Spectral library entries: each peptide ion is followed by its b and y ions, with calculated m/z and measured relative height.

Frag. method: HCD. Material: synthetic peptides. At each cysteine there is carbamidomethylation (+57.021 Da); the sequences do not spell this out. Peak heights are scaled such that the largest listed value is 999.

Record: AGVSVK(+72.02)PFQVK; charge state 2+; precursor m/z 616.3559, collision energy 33
129.066 668 b(2)
147.113 973 y(1)
228.134 346 b(3)
246.181 107 y(2)
315.166 487 b(4)
374.240 190 y(3)
409.742 88 y(6) 2+
414.235 179 b(5)
521.308 210 y(4)
614.351 264 b(6)
818.477 999 y(6)
917.545 318 y(7)
1004.578 568 y(8)

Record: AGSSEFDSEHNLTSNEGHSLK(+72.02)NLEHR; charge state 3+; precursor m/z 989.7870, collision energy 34
129.066 125 b(2)
175.119 665 y(1)
216.098 117 b(3)
303.130 75 b(4)
312.178 783 y(2)
432.173 106 b(5)
441.220 178 y(3)
554.305 160 y(4)
603.323 143 y(9) 2+
631.834 92 y(10) 2+
668.347 381 y(5)
694.268 46 b(7)
753.376 49 y(12) 2+
796.892 50 y(13) 2+
847.416 113 y(14) 2+
868.464 512 y(6)
903.958 116 y(15) 2+
950.391 77 b(18) 2+
960.980 169 y(16) 2+
981.548 466 y(7)
1029.509 248 y(17) 2+
1047.401 94 b(10)
1068.580 999 y(8)
1137.547 145 y(19) 2+
1161.444 115 b(11)
1195.060 94 y(20) 2+
1205.639 194 y(9)
1262.660 318 y(10)
1268.594 108 y(21) 2+
1274.528 77 b(12)
1333.115 45 y(22) 2+
1375.576 40 b(13)
1391.703 74 y(11)
1505.745 65 y(12)
1592.778 140 y(13)
1693.825 172 y(14)
1762.715 52 b(17)
1806.909 73 y(15)

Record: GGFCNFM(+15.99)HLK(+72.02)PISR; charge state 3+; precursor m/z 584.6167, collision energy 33
115.050 33 b(2)
175.119 112 y(1)
236.648 36 y(4) 2+
262.119 122 b(3)
262.151 94 y(2)
336.706 6 y(5) 2+
375.235 37 y(3)
393.248 9 y(6) 2+
422.149 8 b(4)
461.777 266 y(7) 2+
472.288 999 y(4)
535.295 154 y(8) 2+
608.829 144 y(9) 2+
665.850 303 y(10) 2+
672.404 488 y(5)
683.261 6 b(6)
745.866 9 y(11) 2+
785.488 386 y(6)
847.911 27 y(13) 2+
922.547 356 y(7)
1069.582 58 y(8)
1216.651 20 y(9)

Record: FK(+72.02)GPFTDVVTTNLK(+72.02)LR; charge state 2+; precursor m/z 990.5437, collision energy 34
175.119 238 y(1)
288.203 143 y(2)
348.192 328 b(2)
405.213 233 b(3)
488.319 105 y(3)
502.266 43 b(4)
601.403 84 y(4)
649.334 56 b(5)
715.446 163 y(5)
816.494 246 y(6)
917.541 801 y(7)
1016.610 999 y(8)
1115.678 520 y(9)
1230.705 595 y(10)
1331.753 464 y(11)
1478.821 115 y(12)
1575.874 285 y(13)
1632.896 724 y(14)

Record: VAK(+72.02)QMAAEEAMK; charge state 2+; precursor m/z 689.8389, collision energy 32
147.113 308 y(1)
171.113 326 b(2)
278.153 188 y(2)
339.660 1 y(6) 2+
349.190 194 y(3)
371.229 913 b(3)
375.179 20 y(7) 2+
478.233 281 y(4)
499.287 109 b(4)
551.266 2 b(10) 2+
604.786 353 y(10) 2+
607.276 181 y(5)
630.328 61 b(5)
640.305 58 y(11) 2+
678.313 382 y(6)
701.365 22 b(6)
749.350 721 y(7)
772.402 31 b(7)
880.390 999 y(8)
901.445 20 b(8)
1008.449 741 y(9)
1030.487 20 b(9)
1101.525 10 b(10)
1208.565 254 y(10)
1279.602 77 y(11)

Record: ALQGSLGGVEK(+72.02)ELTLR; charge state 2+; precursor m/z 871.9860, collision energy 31
175.119 540 y(1)
185.128 288 b(2)
288.203 133 y(2)
313.187 120 b(3)
370.208 55 b(4)
389.251 143 y(3)
457.241 218 b(5)
502.335 106 y(4)
530.306 39 y(8) 2+
558.817 15 y(9) 2+
570.325 9 b(6)
627.346 42 b(7)
631.377 68 y(5)
684.367 42 b(8)
779.925 57 y(14) 2+
831.493 198 y(6)
960.536 223 y(7)
1059.604 84 y(8)
1112.595 44 b(11)
1116.626 260 y(9)
1173.647 999 y(10)
1241.637 33 b(12)
1286.731 243 y(11)
1354.721 17 b(13)
1373.763 40 y(12)
1430.785 400 y(13)
1558.844 40 y(14)

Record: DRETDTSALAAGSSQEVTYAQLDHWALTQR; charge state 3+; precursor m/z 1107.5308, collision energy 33
175.119 497 y(1)
303.178 105 y(2)
404.225 406 y(3)
456.246 272 y(7) 2+
495.230 156 b(9) 2+
502.226 136 b(4)
517.309 295 y(4)
530.749 173 b(10) 2+
566.267 167 b(11) 2+
588.346 642 y(5)
594.778 184 b(12) 2+
617.253 522 b(5)
634.331 153 y(10) 2+
669.849 196 y(11) 2+
751.381 186 y(12) 2+
774.426 706 y(6)
801.905 262 y(13) 2+
805.332 189 b(7)
810.361 187 b(16) 2+
851.439 114 y(14) 2+
876.369 489 b(8)
911.485 821 y(7)
989.453 665 b(9)
1026.512 659 y(8)
1060.491 839 b(10)
1067.022 158 y(18) 2+
1131.528 999 b(11)
1139.596 573 y(9)
1188.549 237 b(12)
1267.654 667 y(10)
1275.581 240 b(13)
1338.691 838 y(11)
1367.123 156 b(25) 2+
1501.755 428 y(12)
1602.802 500 y(13)
1619.714 263 b(16)
1701.871 180 y(14)

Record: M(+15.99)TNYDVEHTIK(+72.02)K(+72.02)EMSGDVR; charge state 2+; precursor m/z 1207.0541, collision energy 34
175.119 217 y(1)
249.090 136 b(2)
274.187 999 y(2)
363.133 54 b(3)
526.197 45 b(4)
533.268 61 y(5)
641.224 76 b(5)
664.308 114 y(6)
772.891 65 y(12) 2+
793.351 188 y(7)
886.946 69 y(14) 2+
944.459 73 y(15) 2+
993.467 269 y(8)
1006.393 58 b(8)
1025.991 55 y(16) 2+
1193.583 330 y(9)
1306.667 300 y(10)
1407.715 306 y(11)
1544.774 266 y(12)
1673.816 195 y(13)
1772.885 62 y(14)